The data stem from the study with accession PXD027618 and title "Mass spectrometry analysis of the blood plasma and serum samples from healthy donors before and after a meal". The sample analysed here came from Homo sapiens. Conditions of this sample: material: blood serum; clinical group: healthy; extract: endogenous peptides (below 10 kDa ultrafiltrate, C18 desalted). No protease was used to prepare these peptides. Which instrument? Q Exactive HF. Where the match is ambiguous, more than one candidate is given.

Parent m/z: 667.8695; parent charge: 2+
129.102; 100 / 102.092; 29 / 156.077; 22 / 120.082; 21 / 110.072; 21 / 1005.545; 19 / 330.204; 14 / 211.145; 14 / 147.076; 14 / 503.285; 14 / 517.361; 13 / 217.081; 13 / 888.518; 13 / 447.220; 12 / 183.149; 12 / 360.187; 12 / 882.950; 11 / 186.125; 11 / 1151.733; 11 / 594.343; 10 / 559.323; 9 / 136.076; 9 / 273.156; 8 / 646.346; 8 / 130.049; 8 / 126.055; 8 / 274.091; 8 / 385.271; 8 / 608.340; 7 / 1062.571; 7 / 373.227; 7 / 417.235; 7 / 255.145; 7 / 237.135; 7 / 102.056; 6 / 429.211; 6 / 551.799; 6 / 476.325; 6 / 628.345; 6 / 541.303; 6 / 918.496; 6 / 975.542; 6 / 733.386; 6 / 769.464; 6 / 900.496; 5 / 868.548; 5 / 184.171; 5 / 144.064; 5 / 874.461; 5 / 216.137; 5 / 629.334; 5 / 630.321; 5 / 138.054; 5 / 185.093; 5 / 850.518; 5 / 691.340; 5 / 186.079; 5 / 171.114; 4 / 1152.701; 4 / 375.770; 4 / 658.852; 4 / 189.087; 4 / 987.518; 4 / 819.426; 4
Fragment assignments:
330.204  y3 +PLT
417.235  y4 +S
888.518  y8
975.542  y9 +S
1062.571  y10 +S
273.156  b3 +SGK
360.187  b4 +S
447.220  b5 +S
691.340  b7 +PF
819.426  b8 +K
918.496  b9 +V
1005.545  b10 +S
551.799  b11^2 +P
608.340  b12^2 +L
102.056  y1-H2O
255.145  b3-H2O
429.211  b5-H2O
900.496  b9-H2O
987.518  b10-H2O
373.227  int PFK
559.323  int PFKVS
120.082  imm F
Sequence: SGKSSPFKVSPLT [99%]
Modified residues: none
Molecular formula: C60H99N15O19
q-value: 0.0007
Taxon: Homo sapiens
Neutral mass: 1333.724 Da
Residues the ladder does not order: S1-K3, P6-F7